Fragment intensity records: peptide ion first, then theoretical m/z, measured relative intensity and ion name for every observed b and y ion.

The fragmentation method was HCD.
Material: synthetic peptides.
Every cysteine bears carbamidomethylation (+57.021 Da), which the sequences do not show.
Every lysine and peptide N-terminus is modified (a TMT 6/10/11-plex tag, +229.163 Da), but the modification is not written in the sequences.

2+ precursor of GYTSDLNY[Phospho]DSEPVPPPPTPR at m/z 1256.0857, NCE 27
mz 272.172 abund 110 = y2;
mz 287.192 abund 30 = b1;
mz 450.255 abund 70 = b2;
mz 470.272 abund 20 = y4;
mz 551.303 abund 80 = b3;
mz 567.325 abund 80 = y5;
mz 638.335 abund 50 = b4;
mz 664.378 abund 120 = y6;
mz 753.362 abund 250 = b5;
mz 761.430 abund 1000 = y7;
mz 866.446 abund 70 = b6;
mz 957.552 abund 220 = y9;
mz 980.489 abund 30 = b7;
mz 1173.626 abund 270 = y11;
mz 1288.653 abund 20 = y12;
mz 1338.545 abund 200 = b9;
mz 1554.620 abund 90 = b11;
mz 1750.741 abund 340 = b13;
mz 1758.810 abund 70 = y15;
mz 1960.869 abund 30 = y17

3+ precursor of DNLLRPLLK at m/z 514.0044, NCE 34
mz 345.197 abund 260 = b1;
mz 350.252 abund 150 = y4^2;
mz 376.276 abund 380 = y1;
mz 421.258 abund 1000 = b5^2;
mz 428.303 abund 50 = y5^2;
mz 459.240 abund 200 = b2;
mz 489.360 abund 440 = y2;
mz 541.387 abund 60 = y7^2;
mz 572.324 abund 530 = b3;
mz 582.869 abund 110 = b8^2;
mz 598.408 abund 510 = y8^2;
mz 602.444 abund 120 = y3;
mz 685.408 abund 210 = b4;
mz 699.497 abund 940 = y4

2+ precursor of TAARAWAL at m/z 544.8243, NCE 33
mz 132.102 abund 316 = y1;
mz 203.139 abund 526 = y2;
mz 315.200 abund 684 = b4^2;
mz 331.218 abund 316 = b1;
mz 350.719 abund 263 = b5^2;
mz 389.218 abund 105 = y3;
mz 402.255 abund 175 = b2;
mz 443.758 abund 562 = b6^2;
mz 473.292 abund 193 = b3;
mz 479.277 abund 1000 = b7^2;
mz 629.393 abund 53 = b4;
mz 687.394 abund 140 = y6;
mz 758.431 abund 368 = y7

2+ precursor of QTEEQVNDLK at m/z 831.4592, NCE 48
mz 358.229 abund 1000 = b1;
mz 376.276 abund 510 = y1;
mz 459.276 abund 300 = b2;
mz 489.360 abund 460 = y2;
mz 588.319 abund 420 = b3;
mz 604.387 abund 50 = y3;
mz 717.362 abund 310 = b4;
mz 718.430 abund 50 = y4;
mz 845.420 abund 170 = b5;
mz 944.489 abund 20 = b6;
mz 1058.532 abund 20 = b7;
mz 1173.558 abund 20 = b8